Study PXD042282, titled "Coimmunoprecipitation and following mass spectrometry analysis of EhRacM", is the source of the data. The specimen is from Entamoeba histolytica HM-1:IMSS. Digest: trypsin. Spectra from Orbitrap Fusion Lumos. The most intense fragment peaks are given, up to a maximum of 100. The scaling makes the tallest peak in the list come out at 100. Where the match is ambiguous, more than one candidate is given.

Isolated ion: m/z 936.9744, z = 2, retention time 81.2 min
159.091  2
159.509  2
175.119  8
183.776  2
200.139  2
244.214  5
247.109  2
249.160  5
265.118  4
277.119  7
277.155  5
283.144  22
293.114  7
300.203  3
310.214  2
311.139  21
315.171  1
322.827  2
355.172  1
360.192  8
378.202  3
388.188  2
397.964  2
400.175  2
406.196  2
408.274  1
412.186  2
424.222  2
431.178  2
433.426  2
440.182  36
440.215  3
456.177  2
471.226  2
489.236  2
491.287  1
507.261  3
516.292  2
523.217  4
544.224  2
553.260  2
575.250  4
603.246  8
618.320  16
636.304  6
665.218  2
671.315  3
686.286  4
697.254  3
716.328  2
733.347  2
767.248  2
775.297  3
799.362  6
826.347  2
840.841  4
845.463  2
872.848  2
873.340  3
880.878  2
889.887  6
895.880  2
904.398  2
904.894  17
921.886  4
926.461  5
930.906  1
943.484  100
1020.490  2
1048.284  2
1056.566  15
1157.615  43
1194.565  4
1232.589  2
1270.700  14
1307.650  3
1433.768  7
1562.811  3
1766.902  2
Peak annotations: 175.119 [y1]; 249.160 [int. YI-CO]; 265.118 [int. EY-CO]; 277.119 [int. FE]; 277.155 [int. YI]; 283.144 [a2]; 293.114 [int. EY]; 311.139 [b2]; 360.192 [int. YIT-H2O]; 378.202 [int. YIT]; 388.188 [int. EYI-H2O]; 406.196 [int. EYI]; 412.186 [a3]; 440.182 [b3]; 440.215 [int. PIDN]; 491.287 [int. YITI]; 575.250 [a4]; 603.246 [b4]; 618.320 [y5]; 716.328 [b5]; 733.347 [y6]; 799.362 [b6-H2O]; 926.461 [y8-NH3]; 943.484 [y8]; 1056.566 [y9]; 1157.615 [y10]; 1270.700 [y11]; 1433.768 [y12]; 1562.811 [y13]
Rank 1: YFEYITIPIDNISER (99%)
Modifications: none | Formula: C87H129N19O27 | Mass error: +2.0 ppm | Backbone bonds with an ion: 9 of 14 | Protein match: Uncharacterized protein (EHI_092360, C4LUZ9) | Precursor neutral mass: 1871.934 Da | Residues the ladder does not order: Y1-F2, P8-I9, N11-E14